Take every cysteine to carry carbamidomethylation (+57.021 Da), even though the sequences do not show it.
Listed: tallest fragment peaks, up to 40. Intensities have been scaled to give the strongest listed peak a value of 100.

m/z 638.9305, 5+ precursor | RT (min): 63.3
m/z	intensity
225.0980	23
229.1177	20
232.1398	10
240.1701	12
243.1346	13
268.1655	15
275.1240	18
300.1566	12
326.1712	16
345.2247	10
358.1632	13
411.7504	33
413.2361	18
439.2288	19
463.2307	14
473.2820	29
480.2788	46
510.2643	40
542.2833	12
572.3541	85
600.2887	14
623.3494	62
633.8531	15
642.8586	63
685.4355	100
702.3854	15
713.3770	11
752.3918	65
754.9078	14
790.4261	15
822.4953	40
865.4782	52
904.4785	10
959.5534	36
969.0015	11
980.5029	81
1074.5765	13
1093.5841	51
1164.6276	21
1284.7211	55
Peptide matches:
1) SLGPIWDDKELEDLASHPLDHHLVQLGR, probability 90%
Calculated mass: 3189.6207 Da | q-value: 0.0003 | Protein: Collagen alpha-6(VI) chain (COL6A6, A6NMZ7) | Termini: one end was not made by the enzyme | Order not fixed by the main ion series: S1-L11, D13-L14, S16-H17, P18-L19, G27-R28
What each peak is: int(SH) (225.0980) | int(DL) (229.1177) | y2 (232.1398) | int(EL) (243.1346) | int(LGP) (268.1655) | int(HH) (275.1240) | int(DLA) (300.1566) | int(PLD) (326.1712) | y3 (345.2247) | int(LED) (358.1632) | y7²⁺ (411.7504) | int(HPLD) (463.2307) | y4 (473.2820) | y8²⁺ (480.2788) | y5 (572.3541) | int(PLDHH) (600.2887) | y11-H2O²⁺ (633.8531) | y11²⁺ (642.8586) | y6 (685.4355) | y12-H2O²⁺ (702.3854) | int(PLDHHL) (713.3770) | y13²⁺ (754.9078) | y14²⁺ (790.4261) | y7 (822.4953) | y16²⁺ (904.4785) | y8 (959.5534) | y17²⁺ (969.0015) | y9 (1074.5765) | y11 (1284.7211)

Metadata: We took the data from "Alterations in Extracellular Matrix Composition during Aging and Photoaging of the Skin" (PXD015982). The material is from Homo sapiens. Conditions of this sample: material: skin, forearm (sun-exposed). The digesting enzyme was trypsin. Acquired on LTQ Orbitrap Velos.